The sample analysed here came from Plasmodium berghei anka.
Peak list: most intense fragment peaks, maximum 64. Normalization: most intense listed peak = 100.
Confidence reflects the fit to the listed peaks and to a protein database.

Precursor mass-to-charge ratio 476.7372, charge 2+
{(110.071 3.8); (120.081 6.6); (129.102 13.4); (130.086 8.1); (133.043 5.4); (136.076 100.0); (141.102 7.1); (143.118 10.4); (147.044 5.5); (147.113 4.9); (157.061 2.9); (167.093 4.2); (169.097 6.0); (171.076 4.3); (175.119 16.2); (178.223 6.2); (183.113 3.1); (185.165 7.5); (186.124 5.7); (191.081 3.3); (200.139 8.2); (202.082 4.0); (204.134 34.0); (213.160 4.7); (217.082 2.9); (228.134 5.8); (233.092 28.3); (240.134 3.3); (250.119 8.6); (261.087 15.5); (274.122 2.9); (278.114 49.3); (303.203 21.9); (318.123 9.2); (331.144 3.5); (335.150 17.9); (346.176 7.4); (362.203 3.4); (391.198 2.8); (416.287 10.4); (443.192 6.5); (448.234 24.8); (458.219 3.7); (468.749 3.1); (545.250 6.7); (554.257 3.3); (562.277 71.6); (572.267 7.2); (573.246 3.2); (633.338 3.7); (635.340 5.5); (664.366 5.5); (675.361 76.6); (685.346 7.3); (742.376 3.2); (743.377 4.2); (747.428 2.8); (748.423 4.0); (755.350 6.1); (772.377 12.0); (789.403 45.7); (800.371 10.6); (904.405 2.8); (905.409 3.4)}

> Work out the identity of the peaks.
y1+ +R = 175.119 | y2+ +C(cam) = 335.150 | y3+ +I = 448.234 | y4+ +N = 562.277 | y5+ +I = 675.361 | y6+ +N = 789.403 | b2+ +YN = 278.114 | b3+ +I = 391.198 | y2-NH3+ = 318.123 | y4-NH3+ = 545.250 | y6-NH3+ = 772.377 | b2-NH3+ = 261.087 | a2+ = 250.119 | NI-CO internal = 200.139 | NI internal = 228.134 | IC(cam) internal = 274.122 | C(cam) immonium = 133.043 | Y immonium = 136.076

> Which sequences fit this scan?
YNINIC(cam)R (confidence 0.99)